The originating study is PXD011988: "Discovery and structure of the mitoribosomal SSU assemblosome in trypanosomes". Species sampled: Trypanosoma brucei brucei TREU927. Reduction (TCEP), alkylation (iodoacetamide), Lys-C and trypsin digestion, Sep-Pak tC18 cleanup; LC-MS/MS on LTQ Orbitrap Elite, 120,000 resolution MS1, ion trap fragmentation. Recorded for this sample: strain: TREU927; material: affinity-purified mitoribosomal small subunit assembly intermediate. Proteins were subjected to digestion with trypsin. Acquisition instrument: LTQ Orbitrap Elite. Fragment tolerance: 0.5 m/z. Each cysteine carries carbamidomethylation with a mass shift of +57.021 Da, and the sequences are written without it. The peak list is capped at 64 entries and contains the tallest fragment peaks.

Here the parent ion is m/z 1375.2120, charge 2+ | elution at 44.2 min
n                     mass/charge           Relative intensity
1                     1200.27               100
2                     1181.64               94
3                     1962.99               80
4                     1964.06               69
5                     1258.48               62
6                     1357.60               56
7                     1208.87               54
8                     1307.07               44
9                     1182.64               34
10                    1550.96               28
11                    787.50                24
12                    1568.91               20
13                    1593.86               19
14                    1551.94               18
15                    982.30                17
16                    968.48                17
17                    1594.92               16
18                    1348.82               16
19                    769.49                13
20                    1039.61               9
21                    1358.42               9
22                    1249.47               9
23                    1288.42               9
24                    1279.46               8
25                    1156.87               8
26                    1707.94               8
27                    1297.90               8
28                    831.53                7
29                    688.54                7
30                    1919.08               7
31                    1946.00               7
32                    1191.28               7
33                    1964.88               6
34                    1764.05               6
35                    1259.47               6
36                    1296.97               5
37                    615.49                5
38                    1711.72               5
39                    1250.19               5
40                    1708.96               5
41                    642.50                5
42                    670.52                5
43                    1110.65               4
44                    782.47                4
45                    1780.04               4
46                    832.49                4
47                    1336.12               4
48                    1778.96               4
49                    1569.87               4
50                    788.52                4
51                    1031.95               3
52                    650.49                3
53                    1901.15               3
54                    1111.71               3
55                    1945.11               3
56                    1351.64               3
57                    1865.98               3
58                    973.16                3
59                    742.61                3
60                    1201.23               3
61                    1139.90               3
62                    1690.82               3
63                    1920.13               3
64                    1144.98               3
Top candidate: HPVQLIVPSANPLSDAAAHSEVFGHR, 0.99
Mods: none
Monoisotopic mass: 2748.4096 Da
Precursor error: -0.1 ppm
Intensity explained: 74%
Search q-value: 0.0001
Organism: Trypanosoma brucei
Neutral mass: 2748.409 Da
Residues whose order the peaks leave open: Q4-I6, P12-D15, S20-E21, V22-H25
Fragment ions: 615.49 is y5 | 670.52 is b6-H2O | 688.54 is b6 | 769.49 is b7-H2O | 787.50 is b7 | 788.52 is b7 iso1 | 831.53 is y7 | 832.49 is y7 iso1 | 968.48 is y8 | 982.30 is y19^2 | 1039.61 is y9 | 1110.65 is y10 | 1111.71 is y10 iso1 | 1181.64 is y11 | 1182.64 is y11 iso1 | 1208.87 is y23^2 | 1249.47 is y24-H2O^2 | 1258.48 is y24^2 | 1288.42 is b25^2 | 1307.07 is y25^2 | 1348.82 is b13-H2O | 1550.96 is b15-H2O | 1551.94 is b15-H2O iso1 | 1568.91 is b15 | 1569.87 is b15 iso1 | 1593.86 is y15 | 1594.92 is y15 iso1 | 1690.82 is y16-NH3 | 1707.94 is y16 | 1708.96 is y16 iso1 | 1764.05 is b18-H2O | 1778.96 is y17 | 1780.04 is y17 iso1 | 1865.98 is y18 | 1901.15 is b19-H2O | 1919.08 is b19 | 1920.13 is b19 iso1 | 1945.11 is y19-H2O | 1946.00 is y19-NH3 | 1962.99 is y19 | 1964.06 is y19 iso1